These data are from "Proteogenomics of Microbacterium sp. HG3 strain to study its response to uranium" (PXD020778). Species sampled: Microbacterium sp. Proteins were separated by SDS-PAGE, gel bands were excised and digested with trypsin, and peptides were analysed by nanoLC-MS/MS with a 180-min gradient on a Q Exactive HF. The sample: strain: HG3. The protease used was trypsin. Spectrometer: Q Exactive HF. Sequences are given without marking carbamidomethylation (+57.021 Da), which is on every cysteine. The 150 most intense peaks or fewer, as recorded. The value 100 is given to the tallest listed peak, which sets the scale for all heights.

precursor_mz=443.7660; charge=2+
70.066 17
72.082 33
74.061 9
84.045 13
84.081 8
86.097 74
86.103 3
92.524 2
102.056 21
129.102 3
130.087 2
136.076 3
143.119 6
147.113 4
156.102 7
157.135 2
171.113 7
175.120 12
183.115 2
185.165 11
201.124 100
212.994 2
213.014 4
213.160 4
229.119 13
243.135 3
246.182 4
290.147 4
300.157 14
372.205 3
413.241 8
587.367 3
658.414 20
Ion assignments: y1+ at 147.113, y2+ at 246.182, y6+ at 658.414, b2+ at 229.119, b3+ at 300.157, y1-H2O+ at 129.102, y1-NH3+ at 130.087, a2+ at 201.124, internal AV-CO at 143.119, internal AV at 171.113, internal LV-CO at 185.165, internal LV at 213.160, internal EL at 243.135, internal IAVE at 413.241, immonium V at 72.082, immonium E-H2O at 84.045, immonium K-NH3 at 84.081, immonium L/I at 86.097, immonium E at 102.056
Best hit: DIAVELVK
Confidence in the match: 95%
Modified residues: none
Formula: C40H71N9O13
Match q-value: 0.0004
Observed mass: 885.517 Da
Order not fixed by the main ion series: D1-I2, V4-L6